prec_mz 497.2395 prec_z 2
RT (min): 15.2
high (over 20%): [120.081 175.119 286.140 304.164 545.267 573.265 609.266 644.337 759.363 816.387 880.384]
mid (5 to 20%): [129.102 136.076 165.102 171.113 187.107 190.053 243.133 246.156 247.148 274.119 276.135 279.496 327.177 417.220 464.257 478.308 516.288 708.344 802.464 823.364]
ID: IGDVSM(+15.99)EAR
Confidence in the match: confident
PTMs: oxidation on M6
Calculated monoisotopic mass: 992.4597 Da
Matched intensity: 56%
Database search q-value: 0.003
Termini: one end was not made by the enzyme
Order taken from the database: S5-E7
Fragment annotation: y1 175.119, y2 246.156, y5 609.266, y7 823.364, y8 880.384, b2 171.113, b3 286.140, y5-CH4SO 545.267, y6-CH4SO 644.337, y7-CH4SO 759.363, y8-CH4SO 816.387

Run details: Cleavage enzyme: trypsin. The instrument in this experiment was Q Exactive.